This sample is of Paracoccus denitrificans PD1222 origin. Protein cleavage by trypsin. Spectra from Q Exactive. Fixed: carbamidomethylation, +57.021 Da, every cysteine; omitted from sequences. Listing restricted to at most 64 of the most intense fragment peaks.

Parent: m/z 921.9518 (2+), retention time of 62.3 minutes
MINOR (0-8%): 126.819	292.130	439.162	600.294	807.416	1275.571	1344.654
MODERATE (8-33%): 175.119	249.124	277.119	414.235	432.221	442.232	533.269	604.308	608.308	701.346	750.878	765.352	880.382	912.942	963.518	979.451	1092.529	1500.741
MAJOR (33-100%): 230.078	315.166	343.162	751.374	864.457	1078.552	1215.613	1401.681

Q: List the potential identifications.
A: {"GGDIVGEHDVIFATAGER": "99%"}

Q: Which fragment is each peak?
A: 175.12 (y1), 230.08 (b3), 315.17 (a4), 343.16 (b4), 414.24 (a5), 432.22 (y4), 442.23 (b5), 533.27 (y5), 604.31 (y6), 608.31 (y11^2), 701.35 (y13^2), 750.88 (y14^2), 751.37 (y7), 765.35 (b8), 807.42 (y15^2), 864.46 (y8), 880.38 (b9), 912.94 (p-H2O^2), 963.52 (y9), 979.45 (b10), 1078.55 (y10), 1092.53 (b11), 1215.61 (y11), 1344.65 (y12), 1401.68 (y13), 1500.74 (y14)